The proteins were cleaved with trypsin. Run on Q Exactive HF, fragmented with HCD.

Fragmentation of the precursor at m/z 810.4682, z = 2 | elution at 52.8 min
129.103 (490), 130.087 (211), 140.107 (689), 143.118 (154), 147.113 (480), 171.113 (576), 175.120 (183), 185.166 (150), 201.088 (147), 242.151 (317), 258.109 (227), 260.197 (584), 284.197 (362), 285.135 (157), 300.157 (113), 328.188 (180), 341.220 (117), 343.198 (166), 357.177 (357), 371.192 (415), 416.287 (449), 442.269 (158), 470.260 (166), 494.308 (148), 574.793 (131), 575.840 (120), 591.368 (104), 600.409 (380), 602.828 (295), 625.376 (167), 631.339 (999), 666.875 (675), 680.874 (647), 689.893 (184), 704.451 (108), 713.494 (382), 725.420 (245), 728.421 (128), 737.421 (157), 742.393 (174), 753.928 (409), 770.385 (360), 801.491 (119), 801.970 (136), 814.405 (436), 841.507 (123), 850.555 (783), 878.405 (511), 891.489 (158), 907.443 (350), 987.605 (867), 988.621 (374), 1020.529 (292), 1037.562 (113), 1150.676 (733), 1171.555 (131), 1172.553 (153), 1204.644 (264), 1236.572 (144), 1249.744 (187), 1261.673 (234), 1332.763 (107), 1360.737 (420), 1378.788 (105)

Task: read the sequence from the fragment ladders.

With m/z 810.4682 and charge 2+, the precursor has a neutral mass of 1618.922 Da.

y series, C-terminal end first, starting from the mass of water plus a proton (19.018):
y1 147.113: +128.095 = K
y2 260.197: +113.084 = L/I
y 416.287: +156.090 = tentatively R, or G + V, order unknown
y 600.409: +184.122 = tentatively A + L/I, order unknown
y 713.494: +113.085 = L/I
y 850.555: +137.061 = H
y 987.605: +137.050 = H
y 1150.676: +163.071 = Y
y 1249.744: +99.068 = V
y 1378.788: +129.044 = E
Taking the last y ion from MH+ leaves 241.14 = tentatively L/I + Q, order unknown

b series, N-terminal end first, starting from the mass of a proton (1.007):
b2 171.113: +170.106 = tentatively A + V, or G + L/I, order unknown
b3 242.151: +71.038 = A
b4 371.192: +129.041 = E
b5 470.260: +99.068 = V
b7 770.385: +300.125 = tentatively H + Y, or N + W, order unknown
b8 907.443: +137.058 = H
b9 1020.529: +113.086 = L/I
b 1204.644: +184.115 = tentatively A + L/I, order unknown
b 1261.673: +57.029 = G
b 1360.737: +99.064 = V
MH+ - H2O - last b ion: 241.18 = tentatively K + L/I, order unknown

So far the sequence reads [170.106]AEVYHHL[184.115]GVLK, with masses in place of the unread parts. Any L could be I.

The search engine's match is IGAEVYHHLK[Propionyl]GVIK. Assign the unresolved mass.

The gap of 170.106 is IG, calculated 170.106.
The gap of 184.115 is K[Propionyl], calculated 184.121.
The peptide's calculated mass is 1618.920 Da.

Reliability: 0.90
Annotation:
129.103: y1-18
130.087: y1-17
143.118: a2
147.113: y1
171.113: b2
201.088: AE internal
242.151: b3
258.109: GAE internal
260.197: y2
300.157: AEV internal
341.220: K[Propionyl]GV internal
343.198: a4
357.177: GAEV internal
371.192: b4
416.287: y4
442.269: a5
470.260: b5
494.308: y8^2+
575.840: y9^2+
600.409: y5
602.828: b10^2+
625.376: y10^2+
631.339: b11^2+
680.874: b12^2+
689.893: y11^2+
713.494: y6
725.420: y12^2+
737.421: b13^2+
742.393: a7
753.928: y13^2+
770.385: b7
850.555: y7
907.443: b8
987.605: y8
1020.529: b9
1150.676: y9
1204.644: b10
1249.744: y10
1261.673: b11
1360.737: b12
1378.788: y11